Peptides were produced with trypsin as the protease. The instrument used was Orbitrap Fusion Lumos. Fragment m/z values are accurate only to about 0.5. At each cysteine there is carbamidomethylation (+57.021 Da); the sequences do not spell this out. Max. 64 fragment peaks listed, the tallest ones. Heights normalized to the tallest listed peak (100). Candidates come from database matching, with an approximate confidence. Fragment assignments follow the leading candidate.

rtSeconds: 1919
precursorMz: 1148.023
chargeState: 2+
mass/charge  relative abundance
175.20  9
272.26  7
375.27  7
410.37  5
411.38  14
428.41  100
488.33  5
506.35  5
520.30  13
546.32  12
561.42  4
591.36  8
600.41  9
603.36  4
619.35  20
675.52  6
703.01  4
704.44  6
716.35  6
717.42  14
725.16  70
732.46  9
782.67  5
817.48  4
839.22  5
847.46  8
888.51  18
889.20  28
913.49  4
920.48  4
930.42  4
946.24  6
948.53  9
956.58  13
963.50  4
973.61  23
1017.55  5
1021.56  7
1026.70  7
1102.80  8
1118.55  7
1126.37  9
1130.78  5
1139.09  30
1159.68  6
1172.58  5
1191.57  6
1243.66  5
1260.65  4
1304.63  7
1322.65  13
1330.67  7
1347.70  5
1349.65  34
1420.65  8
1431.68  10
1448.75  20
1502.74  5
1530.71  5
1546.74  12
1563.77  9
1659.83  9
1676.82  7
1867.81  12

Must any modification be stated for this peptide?
No, none.

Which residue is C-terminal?
R, that is, arginine.

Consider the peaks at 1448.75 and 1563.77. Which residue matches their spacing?
Gap of 115.02 observed, consistent with residue mass 115.03 for aspartate (D).

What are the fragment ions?
ion	m/z
y1 +R	175.20
y3 +PR	428.41
y5 +GD	600.41
y8 +PFE	973.61
y9 +E	1102.80
y10 +G	1159.68
y11 +T	1260.65
y12 +S	1347.70
y13 +T	1448.75
y13^2+	725.16
y14 +D	1563.77
y14^2+	782.67
y15 +I	1676.82
y15^2+	839.22
y16^2+ +V	888.51
y17^2+ +D	946.24
b4	520.30
b5 +V	619.35
b6 +I	732.46
b7 +D	847.46
b8 +T	948.53
b12	1322.65
b17	1867.81
y3-H2O	410.37
y3-NH3	411.38
y8-NH3	956.58
y11-NH3	1243.66
y12-NH3	1330.67
y13-NH3	1431.68
y14-NH3	1546.74
y15-NH3	1659.83
b8-H2O	930.42
b9-H2O	1017.55
b10-H2O	1118.55
b12-H2O	1304.63
a5	591.36
a6	704.44
a8	920.48
precursor-H2O^2+	1139.09

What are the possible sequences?
MICDVIDTSTGEPFEGDPRR
Estimated probability: 0.99

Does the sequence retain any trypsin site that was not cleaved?
1 in total, after R19.

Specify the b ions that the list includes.
b4, b5, b6, b7, b8, b12 and b17.